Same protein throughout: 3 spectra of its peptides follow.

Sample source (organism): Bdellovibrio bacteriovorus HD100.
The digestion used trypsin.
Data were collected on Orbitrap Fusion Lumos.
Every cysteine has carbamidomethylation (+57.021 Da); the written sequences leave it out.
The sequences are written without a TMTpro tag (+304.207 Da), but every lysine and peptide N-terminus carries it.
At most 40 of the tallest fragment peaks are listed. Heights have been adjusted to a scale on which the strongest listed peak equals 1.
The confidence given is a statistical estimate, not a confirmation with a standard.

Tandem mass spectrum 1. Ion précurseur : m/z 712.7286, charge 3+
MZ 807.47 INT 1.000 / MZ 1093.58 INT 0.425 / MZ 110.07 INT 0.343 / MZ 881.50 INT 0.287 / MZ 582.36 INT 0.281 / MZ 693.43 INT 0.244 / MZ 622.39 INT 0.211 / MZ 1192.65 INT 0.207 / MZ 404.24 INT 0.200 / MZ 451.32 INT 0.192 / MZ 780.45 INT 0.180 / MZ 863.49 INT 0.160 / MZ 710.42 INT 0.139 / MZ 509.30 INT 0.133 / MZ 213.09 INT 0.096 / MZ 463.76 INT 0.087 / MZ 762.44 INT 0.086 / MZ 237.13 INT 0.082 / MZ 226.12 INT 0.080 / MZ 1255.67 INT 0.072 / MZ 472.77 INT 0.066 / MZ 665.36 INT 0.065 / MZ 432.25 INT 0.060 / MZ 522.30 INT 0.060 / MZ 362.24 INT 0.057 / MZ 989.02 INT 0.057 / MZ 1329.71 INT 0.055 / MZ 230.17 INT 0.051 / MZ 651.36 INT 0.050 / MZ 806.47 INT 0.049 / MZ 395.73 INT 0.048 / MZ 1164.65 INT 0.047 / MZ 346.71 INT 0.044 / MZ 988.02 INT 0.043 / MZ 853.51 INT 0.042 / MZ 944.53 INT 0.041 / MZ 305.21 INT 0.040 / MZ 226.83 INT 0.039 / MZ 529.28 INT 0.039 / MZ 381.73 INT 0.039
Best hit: GFLASTPDVHPQMK, probability 99%
Explained peaks:
MZ 807.47 INT 1.000 = y4 / MZ 1093.58 INT 0.425 = b8 / MZ 110.07 INT 0.343 = H immonium / MZ 881.50 INT 0.287 = b6 / MZ 582.36 INT 0.281 = y2 / MZ 693.43 INT 0.244 = b4 / MZ 622.39 INT 0.211 = b3 / MZ 1192.65 INT 0.207 = b9 / MZ 404.24 INT 0.200 = y4^2+ / MZ 451.32 INT 0.192 = y1 / MZ 780.45 INT 0.180 = b5 / MZ 863.49 INT 0.160 = b6-H2O / MZ 710.42 INT 0.139 = y3 / MZ 509.30 INT 0.133 = b2 / MZ 213.09 INT 0.096 = PD internal / MZ 463.76 INT 0.087 = ? / MZ 762.44 INT 0.086 = b5-H2O / MZ 237.13 INT 0.082 = VH internal / MZ 226.12 INT 0.080 = PQ internal / MZ 1255.67 INT 0.072 = y8 / MZ 472.77 INT 0.066 = y5^2+ / MZ 665.36 INT 0.065 = b10^2+ / MZ 432.25 INT 0.060 = ? / MZ 522.30 INT 0.060 = y6^2+ / MZ 362.24 INT 0.057 = b1 / MZ 989.02 INT 0.057 = ? / MZ 1329.71 INT 0.055 = b10 / MZ 230.17 INT 0.051 = ? / MZ 651.36 INT 0.050 = ? / MZ 806.47 INT 0.049 = ? / MZ 395.73 INT 0.048 = y4-NH3^2+ / MZ 1164.65 INT 0.047 = a9 / MZ 346.71 INT 0.044 = ? / MZ 988.02 INT 0.043 = ? / MZ 853.51 INT 0.042 = a6 / MZ 944.53 INT 0.041 = y5 / MZ 305.21 INT 0.040 = tag ion / MZ 226.83 INT 0.039 = ? / MZ 529.28 INT 0.039 = ? / MZ 381.73 INT 0.039 = ?

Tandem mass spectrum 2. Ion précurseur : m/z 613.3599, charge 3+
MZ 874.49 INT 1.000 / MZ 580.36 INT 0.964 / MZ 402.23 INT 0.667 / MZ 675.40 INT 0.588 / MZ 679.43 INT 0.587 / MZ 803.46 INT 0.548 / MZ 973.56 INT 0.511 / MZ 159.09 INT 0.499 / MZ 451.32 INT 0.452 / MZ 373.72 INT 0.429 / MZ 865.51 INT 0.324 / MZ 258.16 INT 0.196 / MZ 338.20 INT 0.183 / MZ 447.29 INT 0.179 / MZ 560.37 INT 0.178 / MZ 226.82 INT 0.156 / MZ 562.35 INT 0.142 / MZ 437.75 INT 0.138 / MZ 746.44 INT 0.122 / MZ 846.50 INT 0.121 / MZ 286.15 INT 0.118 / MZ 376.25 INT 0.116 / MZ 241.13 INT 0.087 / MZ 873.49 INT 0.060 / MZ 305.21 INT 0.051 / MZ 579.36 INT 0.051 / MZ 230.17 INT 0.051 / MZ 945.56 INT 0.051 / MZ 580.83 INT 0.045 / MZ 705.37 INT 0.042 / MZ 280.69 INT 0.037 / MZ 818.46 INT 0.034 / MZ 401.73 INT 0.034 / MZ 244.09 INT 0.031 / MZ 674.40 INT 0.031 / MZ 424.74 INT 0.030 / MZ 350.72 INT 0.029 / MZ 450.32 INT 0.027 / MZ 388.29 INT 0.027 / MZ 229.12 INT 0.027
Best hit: AALDAGAVWVEK, probability 99%
Explained peaks:
MZ 874.49 INT 1.000 = b7 / MZ 580.36 INT 0.964 = y2 / MZ 402.23 INT 0.667 = ? / MZ 675.40 INT 0.588 = b4 / MZ 679.43 INT 0.587 = y3 / MZ 803.46 INT 0.548 = b6 / MZ 973.56 INT 0.511 = b8 / MZ 159.09 INT 0.499 = W immonium / MZ 451.32 INT 0.452 = y1 / MZ 373.72 INT 0.429 = ? / MZ 865.51 INT 0.324 = y4 / MZ 258.16 INT 0.196 = VW-CO internal / MZ 338.20 INT 0.183 = ? / MZ 447.29 INT 0.179 = b2 / MZ 560.37 INT 0.178 = b3 / MZ 226.82 INT 0.156 = ? / MZ 562.35 INT 0.142 = y2-H2O / MZ 437.75 INT 0.138 = ? / MZ 746.44 INT 0.122 = b5 / MZ 846.50 INT 0.121 = a7 / MZ 286.15 INT 0.118 = VW internal / MZ 376.25 INT 0.116 = b1 / MZ 241.13 INT 0.087 = ? / MZ 873.49 INT 0.060 = ? / MZ 305.21 INT 0.051 = tag ion / MZ 579.36 INT 0.051 = ? / MZ 230.17 INT 0.051 = ? / MZ 945.56 INT 0.051 = a8 / MZ 580.83 INT 0.045 = ? / MZ 705.37 INT 0.042 = ? / MZ 280.69 INT 0.037 = ? / MZ 818.46 INT 0.034 = ? / MZ 401.73 INT 0.034 = ? / MZ 244.09 INT 0.031 = DAG internal / MZ 674.40 INT 0.031 = ? / MZ 424.74 INT 0.030 = y4-NH3^2+ / MZ 350.72 INT 0.029 = ? / MZ 450.32 INT 0.027 = ? / MZ 388.29 INT 0.027 = ? / MZ 229.12 INT 0.027 = LD internal

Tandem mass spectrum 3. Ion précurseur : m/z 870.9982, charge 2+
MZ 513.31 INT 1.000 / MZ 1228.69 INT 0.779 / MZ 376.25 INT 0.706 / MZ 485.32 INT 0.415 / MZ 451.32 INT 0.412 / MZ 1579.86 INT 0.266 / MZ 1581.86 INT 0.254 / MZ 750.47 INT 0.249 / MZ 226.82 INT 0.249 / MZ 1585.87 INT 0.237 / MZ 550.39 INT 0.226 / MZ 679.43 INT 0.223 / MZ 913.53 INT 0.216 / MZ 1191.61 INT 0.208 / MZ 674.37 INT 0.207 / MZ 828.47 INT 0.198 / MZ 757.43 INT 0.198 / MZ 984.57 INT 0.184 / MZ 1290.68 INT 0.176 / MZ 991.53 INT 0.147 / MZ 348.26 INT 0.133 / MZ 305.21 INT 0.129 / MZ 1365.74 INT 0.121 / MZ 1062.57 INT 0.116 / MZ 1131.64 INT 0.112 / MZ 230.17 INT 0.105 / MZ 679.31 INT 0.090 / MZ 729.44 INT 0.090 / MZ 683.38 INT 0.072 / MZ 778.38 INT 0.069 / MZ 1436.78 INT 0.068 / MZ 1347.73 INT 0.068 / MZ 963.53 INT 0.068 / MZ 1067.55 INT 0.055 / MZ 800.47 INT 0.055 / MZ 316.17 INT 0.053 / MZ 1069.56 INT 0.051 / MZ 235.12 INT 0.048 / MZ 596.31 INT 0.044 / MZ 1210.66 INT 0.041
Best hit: AHPFAYAEVK, probability 99%
Explained peaks:
MZ 513.31 INT 1.000 = b2 / MZ 1228.69 INT 0.779 = y8 / MZ 376.25 INT 0.706 = b1 / MZ 485.32 INT 0.415 = a2 / MZ 451.32 INT 0.412 = y1 / MZ 1579.86 INT 0.266 = ? / MZ 1581.86 INT 0.254 = ? / MZ 750.47 INT 0.249 = y4 / MZ 226.82 INT 0.249 = ? / MZ 1585.87 INT 0.237 = ? / MZ 550.39 INT 0.226 = y2 / MZ 679.43 INT 0.223 = y3 / MZ 913.53 INT 0.216 = y5 / MZ 1191.61 INT 0.208 = b8 / MZ 674.37 INT 0.207 = y9-H2O^2+ / MZ 828.47 INT 0.198 = b5 / MZ 757.43 INT 0.198 = b4 / MZ 984.57 INT 0.184 = y6 / MZ 1290.68 INT 0.176 = b9 / MZ 991.53 INT 0.147 = b6 / MZ 348.26 INT 0.133 = a1 / MZ 305.21 INT 0.129 = tag ion / MZ 1365.74 INT 0.121 = y9 / MZ 1062.57 INT 0.116 = b7 / MZ 1131.64 INT 0.112 = y7 / MZ 230.17 INT 0.105 = ? / MZ 679.31 INT 0.090 = PFAYAE internal / MZ 729.44 INT 0.090 = a4 / MZ 683.38 INT 0.072 = y9^2+ / MZ 778.38 INT 0.069 = ? / MZ 1436.78 INT 0.068 = ? / MZ 1347.73 INT 0.068 = y9-H2O / MZ 963.53 INT 0.068 = a6 / MZ 1067.55 INT 0.055 = ? / MZ 800.47 INT 0.055 = a5 / MZ 316.17 INT 0.053 = PFA internal / MZ 1069.56 INT 0.051 = ? / MZ 235.12 INT 0.048 = HP internal / MZ 596.31 INT 0.044 = b8^2+ / MZ 1210.66 INT 0.041 = ?

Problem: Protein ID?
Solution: Acyl-coenzyme A dehydrogenase (Bd2174, Q6ML47).

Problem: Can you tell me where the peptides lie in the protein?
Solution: AALDAGAVWVEK (101-112), AHPFAYAEVK (525-534), GFLASTPDVHPQMK (570-583).

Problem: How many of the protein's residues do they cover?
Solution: The sequence coverage is 36 of 816 residues, equal to 4%.